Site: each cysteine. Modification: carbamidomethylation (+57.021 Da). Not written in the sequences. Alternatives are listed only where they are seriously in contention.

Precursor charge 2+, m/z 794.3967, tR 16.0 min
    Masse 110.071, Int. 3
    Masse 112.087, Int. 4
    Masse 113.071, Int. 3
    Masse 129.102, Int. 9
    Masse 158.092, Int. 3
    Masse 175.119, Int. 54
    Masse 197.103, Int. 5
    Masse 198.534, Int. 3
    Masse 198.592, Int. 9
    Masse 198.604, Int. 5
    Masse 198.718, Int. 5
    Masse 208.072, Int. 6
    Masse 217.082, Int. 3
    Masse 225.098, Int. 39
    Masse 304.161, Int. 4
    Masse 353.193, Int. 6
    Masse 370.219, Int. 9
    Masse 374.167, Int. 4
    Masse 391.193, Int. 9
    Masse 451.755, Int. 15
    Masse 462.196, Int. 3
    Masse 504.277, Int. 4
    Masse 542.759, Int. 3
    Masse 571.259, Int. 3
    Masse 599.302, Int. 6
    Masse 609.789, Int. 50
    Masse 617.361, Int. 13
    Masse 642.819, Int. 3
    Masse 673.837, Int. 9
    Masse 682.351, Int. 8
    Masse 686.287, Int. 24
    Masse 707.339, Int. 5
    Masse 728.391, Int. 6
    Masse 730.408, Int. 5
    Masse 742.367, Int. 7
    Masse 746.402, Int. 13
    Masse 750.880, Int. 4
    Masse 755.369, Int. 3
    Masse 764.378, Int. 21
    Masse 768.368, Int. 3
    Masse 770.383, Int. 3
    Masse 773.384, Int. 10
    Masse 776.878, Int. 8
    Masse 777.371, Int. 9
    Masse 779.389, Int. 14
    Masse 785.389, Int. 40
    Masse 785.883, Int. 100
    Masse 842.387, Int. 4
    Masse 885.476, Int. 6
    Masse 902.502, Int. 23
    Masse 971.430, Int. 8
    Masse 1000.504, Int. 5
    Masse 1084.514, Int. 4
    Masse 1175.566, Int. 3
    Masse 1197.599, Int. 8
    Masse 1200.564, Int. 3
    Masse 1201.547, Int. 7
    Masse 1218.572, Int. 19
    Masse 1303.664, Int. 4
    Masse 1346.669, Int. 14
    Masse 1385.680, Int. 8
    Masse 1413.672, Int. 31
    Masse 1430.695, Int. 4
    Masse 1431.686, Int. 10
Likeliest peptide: SHKW[Dioxidation]DRELISER
Confidence: high
Alternatives: none in contention
PTMs: dioxidation on W4; Formula: C67H106N22O23; Precursor mass error: -0.8 ppm; Matched intensity: 79%; Bonds covered: 11 of 11; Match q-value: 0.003; Protein: Hemopexin (HPX, P02790); Position in protein: 78-89; Species: Homo sapiens
Fragment assignments:
H immonium	110.071
R-NH3 immonium	112.087
y1-NH3	158.092
y1	175.119
a2	197.103
int(SE)	217.082
b2	225.098
y2	304.161
b3	353.193
y3-NH3	374.167
y3	391.193
y7²⁺	451.755
int(KW[Dioxidation]D)	462.196
y4	504.277
b8²⁺	542.759
b4	571.259
b9²⁺	599.302
y9-NH3²⁺	609.789
y5	617.361
b10²⁺	642.819
y10-NH3²⁺	673.837
y10²⁺	682.351
b5	686.287
b11²⁺	707.339
y6-H2O	728.391
y11-NH3²⁺	742.367
y6	746.402
y11²⁺	750.880
parent-H2O²⁺	785.389
parent-NH3²⁺	785.883
b6	842.387
y7-NH3	885.476
y7	902.502
b7	971.430
y8-NH3	1000.504
b8	1084.514
b9	1197.599
y9-NH3	1218.572
y10-NH3	1346.669
a11	1385.680
b11	1413.672

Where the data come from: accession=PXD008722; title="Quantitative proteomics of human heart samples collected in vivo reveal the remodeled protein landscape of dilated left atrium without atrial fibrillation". The analysed material came from Homo sapiens. The sample: material: right atrium biopsy; clinical group: mitral valve regurgitation; fraction: 4. Protease: trypsin. Instrument: Q Exactive; fragmentation: HCD.